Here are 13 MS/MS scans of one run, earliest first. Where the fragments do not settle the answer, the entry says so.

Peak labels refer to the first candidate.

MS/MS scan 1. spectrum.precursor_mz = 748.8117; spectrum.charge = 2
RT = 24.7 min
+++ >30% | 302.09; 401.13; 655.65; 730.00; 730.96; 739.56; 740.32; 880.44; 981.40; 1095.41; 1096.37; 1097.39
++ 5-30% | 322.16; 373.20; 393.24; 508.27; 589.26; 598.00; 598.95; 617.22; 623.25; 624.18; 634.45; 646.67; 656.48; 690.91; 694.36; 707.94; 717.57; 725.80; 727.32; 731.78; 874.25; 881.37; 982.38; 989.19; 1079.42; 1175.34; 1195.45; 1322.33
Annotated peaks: 322.16 -> y2 +FR, 393.24 -> y3 +A, 508.27 -> y4 +D, 623.25 -> y5 +D, 880.44 -> y7 +QE, 981.40 -> y8 +T, 1096.37 -> y9 +N[+0.9840], 1195.45 -> y10 +V, 655.65 -> y11^2 +D, 302.09 -> b3 +DAD, 401.13 -> b4 +V, 617.22 -> b6 +N[+0.9840]T, 874.25 -> b8 +QE, 1175.34 -> b11 +DDA, 1079.42 -> y9-17, 727.32 -> b7-18, 373.20 -> a4, 589.26 -> a6 or y10-18^2, 739.56 -> precursor-18^2, 624.18 -> y5 13C, 881.37 -> y7 13C, 982.38 -> y8 13C, 1097.39 -> y9 13C
Proposed peptides:
1. DADVN[+0.9840]TQEDDAFR [95%]
Modified residues: deamidation on N5; Error: +1.7 ppm; Protein's organism: Eubacterium limosum; Measured neutral mass: 1495.609 Da

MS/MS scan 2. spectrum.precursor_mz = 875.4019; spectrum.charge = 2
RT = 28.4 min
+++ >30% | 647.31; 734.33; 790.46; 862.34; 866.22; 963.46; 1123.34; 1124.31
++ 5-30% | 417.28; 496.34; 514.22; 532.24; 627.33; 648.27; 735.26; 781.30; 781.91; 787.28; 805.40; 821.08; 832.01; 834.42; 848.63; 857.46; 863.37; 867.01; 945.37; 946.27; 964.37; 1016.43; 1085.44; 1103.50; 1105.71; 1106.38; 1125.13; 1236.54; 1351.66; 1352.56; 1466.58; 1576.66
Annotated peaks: 417.28 -> y3 +IER, 532.24 -> y4 +D, 647.31 -> y5 +N[+0.9840], 734.33 -> y6 +S, 805.40 -> y7 +A, 862.34 -> y8 +G, 963.46 -> y9 +T, 1123.34 -> y10 +C[+57.0215], 1236.54 -> y11 +I, 1351.66 -> y12 +D, 1466.58 -> y13 +D, 790.46 -> y14^2 +L, 514.22 -> b5, 627.33 -> b6 +I, 787.28 -> b7 +C[+57.0215], 945.37 -> b9 +TG, 1016.43 -> b10 +A, 1103.50 -> b11 +S, 1106.38 -> y10-17, 781.30 -> y14-18^2, 496.34 -> b5-18, 1085.44 -> b11-18, 866.22 -> precursor-18^2, 648.27 -> y5 13C, 735.26 -> y6 13C, 863.37 -> y8 13C, 964.37 -> y9 13C, 1124.31 -> y10 13C, 1352.56 -> y12 13C
Proposed peptides:
1. VALDDIC[+57.0215]TGASN[+0.9840]DIER [98%]
Modified residues: carbamidomethylation on C7 and deamidation on N12; Error: +0.3 ppm; Protein's organism: Eubacterium limosum; Measured neutral mass: 1748.789 Da

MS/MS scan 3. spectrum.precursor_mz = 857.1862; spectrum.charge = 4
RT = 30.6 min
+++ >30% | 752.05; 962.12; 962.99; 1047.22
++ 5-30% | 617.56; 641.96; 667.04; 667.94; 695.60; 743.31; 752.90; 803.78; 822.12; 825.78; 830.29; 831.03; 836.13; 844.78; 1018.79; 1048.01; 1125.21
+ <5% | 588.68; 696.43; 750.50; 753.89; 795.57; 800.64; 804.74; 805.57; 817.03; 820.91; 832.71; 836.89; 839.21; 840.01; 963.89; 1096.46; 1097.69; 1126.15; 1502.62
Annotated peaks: 962.12 -> y19^2, 641.96 -> y19^3, 1018.79 -> y20^2 +L, 1047.22 -> y21^2 +G, 1096.46 -> y22^2 +V, 1125.21 -> y23^2 +G, 750.50 -> y23^3, 617.56 -> b12^2, 667.04 -> b13^2 +V, 695.60 -> b14^2 +G, 1502.62 -> b15 +L, 752.05 -> b15^2, 800.64 -> b16^2 +P, 840.01 -> y17-18^2, 830.29 -> b7-18 or y26-18^3
Proposed peptides:
1. YPHTHIVASGLGVGLPEGQMGNSEVGHLNLGAGR selected as M+1 [60%]
Measured neutral mass: 3424.716 Da (M+1 peak)

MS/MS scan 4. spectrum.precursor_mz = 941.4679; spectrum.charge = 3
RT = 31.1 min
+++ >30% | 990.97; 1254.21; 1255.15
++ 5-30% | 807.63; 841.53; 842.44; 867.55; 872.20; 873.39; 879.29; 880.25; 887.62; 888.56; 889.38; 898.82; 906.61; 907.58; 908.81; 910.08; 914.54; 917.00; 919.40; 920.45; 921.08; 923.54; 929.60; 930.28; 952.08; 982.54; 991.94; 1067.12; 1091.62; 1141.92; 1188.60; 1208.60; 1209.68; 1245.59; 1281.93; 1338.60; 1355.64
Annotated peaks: 919.40 -> y8, 1208.60 -> y11 +SMA, 1355.64 -> y12 +F, 990.97 -> y17^2, 1141.92 -> y20^2 +VSD, 1254.21 -> y22^2 +PQ, 879.29 -> y23^3 +K, 841.53 -> b8, 1091.62 -> b10 +LH, 807.63 -> b14^2, 952.08 -> b17^2 +SMA, 1067.12 -> b19^2 +TE, 1188.60 -> b21^2 +QD, 1281.93 -> b23^2 +SV, 907.58 -> b16-18^2, 1338.60 -> b24^2 or y12-17, 1209.68 -> y11 13C
Proposed peptides:
1. SVKPQVSDLHFNNFSMATEQDSVLK selected as M+1 [98%]
Modified residues: none; Measured neutral mass: 2821.382 Da (M+1 peak)

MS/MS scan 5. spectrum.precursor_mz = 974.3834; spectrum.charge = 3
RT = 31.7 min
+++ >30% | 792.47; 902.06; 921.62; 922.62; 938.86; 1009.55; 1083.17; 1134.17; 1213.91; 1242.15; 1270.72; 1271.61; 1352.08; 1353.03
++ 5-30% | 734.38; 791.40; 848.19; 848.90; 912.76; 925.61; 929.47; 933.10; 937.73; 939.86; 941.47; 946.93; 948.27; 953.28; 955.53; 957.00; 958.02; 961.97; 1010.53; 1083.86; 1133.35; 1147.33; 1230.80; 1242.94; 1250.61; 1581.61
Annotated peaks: 734.38 -> y12^2, 1581.61 -> y13 +N, 791.40 -> y13^2, 929.47 -> y15^2 +YI, 1009.55 -> y16^2 +C[+57.0215], 1083.17 -> y17^2 +F, 1133.35 -> y18^2 +T, 1213.91 -> y19^2 +C[+57.0215], 1242.15 -> y20^2 +G, 1270.72 -> y21^2 +G, 1352.08 -> y22^2 +Y, 902.06 -> y22^3, 938.86 -> b15^2, 848.19 -> y14^2 or b14-18^2
Proposed peptides:
1. GC[+57.0215]YGGC[+57.0215]TFC[+57.0215]YINPYYGADEMHC[+57.0215]PK selected as M+1 [90%]
Modified residues: carbamidomethylation on C2, carbamidomethylation on C6, carbamidomethylation on C9 and carbamidomethylation on C22; Measured neutral mass: 2920.128 Da (M+1 peak)

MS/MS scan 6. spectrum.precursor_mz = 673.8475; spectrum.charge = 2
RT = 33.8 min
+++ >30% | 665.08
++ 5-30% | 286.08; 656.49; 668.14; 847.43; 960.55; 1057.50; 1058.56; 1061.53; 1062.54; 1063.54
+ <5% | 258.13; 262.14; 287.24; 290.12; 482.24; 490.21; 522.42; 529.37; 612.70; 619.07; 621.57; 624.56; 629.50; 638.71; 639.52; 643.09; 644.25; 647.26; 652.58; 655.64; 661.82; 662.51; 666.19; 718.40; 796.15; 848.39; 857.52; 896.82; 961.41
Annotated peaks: 262.14 -> y2 +DK, 490.21 -> y4 +EV, 718.40 -> y6 +N[+0.9840]I, 847.43 -> y7 +E, 960.55 -> y8 +L, 1061.53 -> y9 +T, 286.08 -> b2 +VW, 857.52 -> b7, 482.24 -> b4-18, 258.13 -> a2, 1057.50 -> a9, 665.08 -> precursor-18^2, 848.39 -> y7 13C, 1062.54 -> y9 13C
Proposed peptides:
1. VWTLEN[+0.9840]IEVDK [95%]
Modified residues: deamidation on N6; Error: +2.9 ppm; Protein's organism: Eubacterium limosum; Measured neutral mass: 1345.680 Da

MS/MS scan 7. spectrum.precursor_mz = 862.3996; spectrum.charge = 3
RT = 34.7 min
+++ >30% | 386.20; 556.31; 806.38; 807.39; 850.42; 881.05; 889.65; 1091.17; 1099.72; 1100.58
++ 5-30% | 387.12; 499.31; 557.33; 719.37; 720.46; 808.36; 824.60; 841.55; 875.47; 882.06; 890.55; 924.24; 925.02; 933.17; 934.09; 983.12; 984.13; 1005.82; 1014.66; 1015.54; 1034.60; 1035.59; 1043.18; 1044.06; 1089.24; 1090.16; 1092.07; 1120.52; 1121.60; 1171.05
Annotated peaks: 386.20 -> y3 +PNR, 499.31 -> y4 +L, 556.31 -> y5 +G, 719.37 -> y6 +Y, 806.38 -> y7 +S, 1120.52 -> y10 +SNI, 983.12 -> y17^2, 1089.24 -> y19^2 +PD, 889.65 -> b15^2, 933.17 -> b16^2 +S, 1014.66 -> b17^2 +Y, 1043.18 -> b18^2 +G, 1099.72 -> b19^2 +L, 387.12 -> y3 13C, 557.33 -> y5 13C, 720.46 -> y6 13C, 807.39 -> y7 13C, 1121.60 -> y10 13C
Proposed peptides:
1. QDYPDVHFMC[+57.0215]GLSNISYGLPNR selected as M+2 [90%]
Modified residues: carbamidomethylation on C10; Measured neutral mass: 2584.177 Da (M+2 peak)

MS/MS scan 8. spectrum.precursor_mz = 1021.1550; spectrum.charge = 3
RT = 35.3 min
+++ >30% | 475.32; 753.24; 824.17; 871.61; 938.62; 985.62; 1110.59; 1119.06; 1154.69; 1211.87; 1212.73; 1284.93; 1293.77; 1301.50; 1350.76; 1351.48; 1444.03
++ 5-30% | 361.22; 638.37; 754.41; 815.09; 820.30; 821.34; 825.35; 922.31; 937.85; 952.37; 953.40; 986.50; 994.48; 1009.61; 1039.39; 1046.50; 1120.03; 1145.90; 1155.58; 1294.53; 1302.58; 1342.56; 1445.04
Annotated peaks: 361.22 -> y2 +WR, 475.32 -> y3 +N, 638.37 -> y4 +Y, 753.24 -> y5 +D, 952.37 -> y7 +QA, 1039.39 -> y8 +S, 1301.50 -> y10 +DF, 820.30 -> b8, 1046.50 -> b10 +PE, 937.85 -> b17^2, 1119.06 -> b20^2 +FSQ, 1154.69 -> b21^2 +A, 1211.87 -> b22^2 +D, 1293.77 -> b23^2 +Y, 1350.76 -> b24^2 +N, 1444.03 -> b25^2 +W, 871.61 -> b16-18^2, 815.09 -> y13^2 or b15-18^2, 824.17 -> y6 or b15^2, 1145.90 -> b21-18^2 or b21-17^2, 754.41 -> y5 13C, 1302.58 -> y10 13C
Proposed peptides:
1. GAVLC[+57.0215]YGVPEKEEITIDFSQADYNWR selected as M+1 [99%]
Modified residues: carbamidomethylation on C5; Measured neutral mass: 3060.443 Da (M+1 peak)

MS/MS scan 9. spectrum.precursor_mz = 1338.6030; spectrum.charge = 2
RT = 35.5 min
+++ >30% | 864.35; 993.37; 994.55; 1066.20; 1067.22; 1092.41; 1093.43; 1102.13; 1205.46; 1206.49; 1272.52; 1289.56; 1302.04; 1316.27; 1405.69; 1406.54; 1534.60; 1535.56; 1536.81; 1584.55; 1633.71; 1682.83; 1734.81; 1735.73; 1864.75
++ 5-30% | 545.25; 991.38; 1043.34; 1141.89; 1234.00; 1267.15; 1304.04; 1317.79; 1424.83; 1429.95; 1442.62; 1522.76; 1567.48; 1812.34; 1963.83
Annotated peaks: 864.35 -> y7, 993.37 -> y8 +E, 1092.41 -> y9 +V, 1205.46 -> y10 +I, 1405.69 -> y12 +AE, 1534.60 -> y13 +E, 1633.71 -> y14 +V, 1734.81 -> y15 +T, 1066.20 -> y19^2, 545.25 -> b6, 1682.83 -> b17, 1442.62 -> a15, 1093.43 -> y9 13C, 1206.49 -> y10 13C, 1735.73 -> y15 13C
Proposed peptides:
1. AEMAAAPAVETVEAEIVEDDQDDEK selected as M+1 [90%]
Modified residues: none; Protein's organism: Eubacterium limosum; Measured neutral mass: 2675.191 Da (M+1 peak)

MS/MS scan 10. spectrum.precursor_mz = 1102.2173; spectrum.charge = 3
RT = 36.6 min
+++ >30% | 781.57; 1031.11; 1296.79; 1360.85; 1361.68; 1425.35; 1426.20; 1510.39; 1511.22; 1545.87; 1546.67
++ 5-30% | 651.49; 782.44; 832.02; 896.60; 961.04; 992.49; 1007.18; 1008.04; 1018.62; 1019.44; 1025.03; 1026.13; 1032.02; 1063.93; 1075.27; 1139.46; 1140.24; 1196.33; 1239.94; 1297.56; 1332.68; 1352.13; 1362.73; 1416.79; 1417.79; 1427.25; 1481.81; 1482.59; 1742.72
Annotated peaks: 992.49 -> y8, 651.49 -> y11^2 +PVI, 781.57 -> y13^2 +PY, 832.02 -> y14^2 +T, 896.60 -> y15^2 +E, 961.04 -> y16^2 +E, 1018.62 -> y17^2 +D, 1075.27 -> y18^2 +L, 1139.46 -> y19^2 +E, 1196.33 -> y20^2 +I, 1239.94 -> y21^2 +S, 1296.79 -> y22^2 +N, 1360.85 -> y24^2 +GA, 1425.35 -> y25^2 +E, 1481.81 -> y26^2 +L, 1510.39 -> y27^2 +G, 1007.18 -> y27^3, 1545.87 -> y28^2 +A, 1031.11 -> y28^3, 1063.93 -> y29^3 +V, 1742.72 -> b17
Proposed peptides:
1. NVAGLEGANSIELDEETPYPVISLMEEQKK selected as M+1 [99%]
Modified residues: none; Protein's organism: Eubacterium limosum; Measured neutral mass: 3303.630 Da (M+1 peak)

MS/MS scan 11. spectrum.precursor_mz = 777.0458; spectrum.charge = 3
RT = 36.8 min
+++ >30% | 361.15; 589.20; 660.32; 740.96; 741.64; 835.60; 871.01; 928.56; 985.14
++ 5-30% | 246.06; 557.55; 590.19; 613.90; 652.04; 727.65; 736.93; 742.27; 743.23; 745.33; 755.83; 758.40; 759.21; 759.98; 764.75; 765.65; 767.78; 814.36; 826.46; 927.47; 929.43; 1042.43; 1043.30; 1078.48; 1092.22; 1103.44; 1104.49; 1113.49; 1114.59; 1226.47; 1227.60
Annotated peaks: 246.06 -> y2 +AR, 361.15 -> y3 +D, 589.20 -> y5 +DL, 660.32 -> y6 +A, 1103.44 -> y10, 758.40 -> y14^2, 743.23 -> b7, 814.36 -> b8 +A, 927.47 -> b9 +I, 1113.49 -> b11 +DA, 557.55 -> b11^2, 1226.47 -> b12 +I, 613.90 -> b12^2, 835.60 -> b16^2, 871.01 -> b17^2 +A, 928.56 -> b18^2 +D, 985.14 -> b19^2 +L, 1078.48 -> b21^2 +DA, 1092.22 -> y21-18^2, 826.46 -> b16-18^2, 1042.43 -> b10 or b20^2, 590.19 -> y5 13C, 1227.60 -> b12 13C
Proposed peptides:
1. QVNESNAAIDAIN[+0.9840]SQIADLDAR [65%]
2. QVNESNAAIDAINSQ[+0.9840]IADLDAR [20%]
Measured neutral mass: 2328.116 Da

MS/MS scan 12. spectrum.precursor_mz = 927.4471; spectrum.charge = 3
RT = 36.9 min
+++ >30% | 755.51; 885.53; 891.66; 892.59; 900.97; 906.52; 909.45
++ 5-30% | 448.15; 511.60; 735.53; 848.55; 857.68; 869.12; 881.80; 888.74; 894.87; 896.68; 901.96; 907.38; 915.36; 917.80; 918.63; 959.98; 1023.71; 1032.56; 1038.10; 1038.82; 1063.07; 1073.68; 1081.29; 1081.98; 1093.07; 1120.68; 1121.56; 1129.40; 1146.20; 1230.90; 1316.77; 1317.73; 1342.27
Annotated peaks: nothing assigned
Proposed peptides: no reliable match
Measured neutral mass: 2779.319 Da

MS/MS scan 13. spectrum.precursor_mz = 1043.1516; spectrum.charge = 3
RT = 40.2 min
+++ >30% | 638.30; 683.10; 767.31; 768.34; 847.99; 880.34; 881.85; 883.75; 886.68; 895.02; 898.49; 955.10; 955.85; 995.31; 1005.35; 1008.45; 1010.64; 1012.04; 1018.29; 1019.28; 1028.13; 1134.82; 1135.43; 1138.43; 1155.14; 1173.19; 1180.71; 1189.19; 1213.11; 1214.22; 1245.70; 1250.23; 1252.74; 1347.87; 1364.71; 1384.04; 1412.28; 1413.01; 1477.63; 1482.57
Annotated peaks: 638.30 -> y6, 767.31 -> y7 +E, 880.34 -> y8 +L, 881.85 -> y15^2, 995.31 -> y17^2 +LL, 1189.19 -> y20^2 +PQY, 1384.04 -> y23^2 +ETC[+57.0215], 1138.43 -> b9, 1364.71 -> b11 +LL, 1477.63 -> b12 +L, 1180.71 -> b19^2
Proposed peptides:
1. VFIETC[+57.0215]PQYLLLDDSC[+57.0215]YELEGFESAK selected as M+1 [90%]
Modified residues: carbamidomethylation on C6 and carbamidomethylation on C16; Measured neutral mass: 3126.433 Da (M+1 peak)

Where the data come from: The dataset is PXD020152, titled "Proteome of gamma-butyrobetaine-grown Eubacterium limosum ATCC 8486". Sample organism: Eubacterium limosum. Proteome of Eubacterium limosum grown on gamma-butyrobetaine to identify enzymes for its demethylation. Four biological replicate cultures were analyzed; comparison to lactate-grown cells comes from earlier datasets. Experimental condition: strain: ATCC 8486; genome: CP019962.1; material: cells; treatment: gamma-butyrobetaine as growth substrate; dose: 50 mM; medium: defined anaerobic low salt medium. For digestion, trypsin was used. MS instrument: Orbitrap Fusion. The fragment scans are low resolution (about ±0.5 m/z).